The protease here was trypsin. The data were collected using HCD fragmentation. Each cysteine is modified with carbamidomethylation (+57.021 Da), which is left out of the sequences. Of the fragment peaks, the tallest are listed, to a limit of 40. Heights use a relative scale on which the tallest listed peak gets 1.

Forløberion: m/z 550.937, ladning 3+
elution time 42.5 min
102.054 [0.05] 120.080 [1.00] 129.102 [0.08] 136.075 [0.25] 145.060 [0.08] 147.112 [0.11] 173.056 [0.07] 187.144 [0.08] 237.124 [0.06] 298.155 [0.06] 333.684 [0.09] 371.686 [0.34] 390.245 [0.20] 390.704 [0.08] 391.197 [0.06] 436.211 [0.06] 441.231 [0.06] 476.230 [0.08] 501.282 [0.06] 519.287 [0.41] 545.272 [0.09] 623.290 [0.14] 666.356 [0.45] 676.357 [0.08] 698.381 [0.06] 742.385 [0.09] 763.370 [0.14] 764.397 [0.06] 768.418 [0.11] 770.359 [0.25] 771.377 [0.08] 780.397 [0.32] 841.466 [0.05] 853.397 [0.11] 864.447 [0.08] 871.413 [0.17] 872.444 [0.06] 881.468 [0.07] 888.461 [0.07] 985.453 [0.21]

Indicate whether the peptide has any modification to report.
No reportable modification.

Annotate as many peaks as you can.
| m/z | ion |
|---|---|
| 147.112 | y1 +K |
| 390.245 | y3 +SR |
| 519.287 | y4 +E |
| 666.356 | y5 +F |
| 333.684 | y5²⁺ |
| 780.397 | y6 +N |
| 390.704 | y6²⁺ |
| 441.231 | y7²⁺ +T |
| 173.056 | b2 +DG |
| 476.230 | b4 +FR |
| 623.290 | b5 +F |
| 770.359 | b6 +F |
| 871.413 | b7 +T |
| 436.211 | b7²⁺ |
| 985.453 | b8 +N |
| 129.102 | y1-H2O |
| 501.282 | y4-H2O |
| 763.370 | y6-NH3 |
| 853.397 | b7-H2O |
| 145.060 | a2 |
| 545.272 | parent-NH3³⁺ |
| 102.054 | immonium E |
| 120.080 | immonium F |

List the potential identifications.
DGFRFFTNFESRK - 0.99